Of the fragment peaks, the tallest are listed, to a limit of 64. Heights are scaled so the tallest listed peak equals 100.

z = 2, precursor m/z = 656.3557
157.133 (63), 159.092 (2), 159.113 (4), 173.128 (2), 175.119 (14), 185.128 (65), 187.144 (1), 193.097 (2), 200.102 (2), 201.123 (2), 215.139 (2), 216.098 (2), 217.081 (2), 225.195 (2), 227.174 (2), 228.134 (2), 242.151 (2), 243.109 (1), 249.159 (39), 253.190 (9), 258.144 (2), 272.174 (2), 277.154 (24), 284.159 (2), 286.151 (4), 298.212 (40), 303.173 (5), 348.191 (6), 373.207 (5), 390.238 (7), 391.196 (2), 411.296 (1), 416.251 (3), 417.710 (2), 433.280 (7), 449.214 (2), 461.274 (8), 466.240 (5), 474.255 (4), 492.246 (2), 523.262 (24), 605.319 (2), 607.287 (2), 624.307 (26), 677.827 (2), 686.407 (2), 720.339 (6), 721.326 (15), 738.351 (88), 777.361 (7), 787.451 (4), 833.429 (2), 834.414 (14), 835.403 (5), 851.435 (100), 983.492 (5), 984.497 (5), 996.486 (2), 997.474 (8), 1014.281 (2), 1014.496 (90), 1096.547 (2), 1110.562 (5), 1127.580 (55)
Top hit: AILYLNTGYQR (99%)
Mods: none
Formula: C60H94N16O17
Calculated monoisotopic mass: 1310.6983 Da
Matched intensity: 89%
Backbone bonds with an ion: 9 of 10
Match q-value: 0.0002
Protein match: Alpha-2-macroglobulin (A2M, Q7SIH1)
Location: 1041-1051
Measured neutral mass: 1310.697 Da
Assignments:
* 175.119 = y(1)
* 303.173 = y(2)
* 466.240 = y(3)
* 523.262 = y(4)
* 624.307 = y(5)
* 738.351 = y(6)
* 851.435 = y(7)
* 1014.496 = y(8)
* 1127.580 = y(9)
* 185.128 = b(2)
* 298.212 = b(3)
* 461.274 = b(4)
* 286.151 = y(2)-NH3
* 449.214 = y(3)-NH3
* 607.287 = y(5)-NH3
* 720.339 = y(6)-H2O
* 721.326 = y(6)-NH3
* 833.429 = y(7)-H2O
* 834.414 = y(7)-NH3
* 417.710 = y(7)-NH3^2
* 996.486 = y(8)-H2O
* 997.474 = y(8)-NH3
* 1110.562 = y(9)-NH3
* 157.133 = a(2)
* 433.280 = a(4)
* 216.098 = NT internal
* 227.174 = IL internal
* 228.134 = LN internal
* 249.159 = LY-CO internal
* 277.154 = LY internal
* 390.238 = ILY internal
* 391.196 = YLN internal
* 492.246 = YLNT internal

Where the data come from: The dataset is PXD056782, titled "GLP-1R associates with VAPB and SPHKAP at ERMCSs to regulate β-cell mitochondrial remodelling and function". Taxon: Rattus norvegicus. Digestion protease: trypsin. The instrument in this experiment was Q Exactive; ions were fragmented by HCD.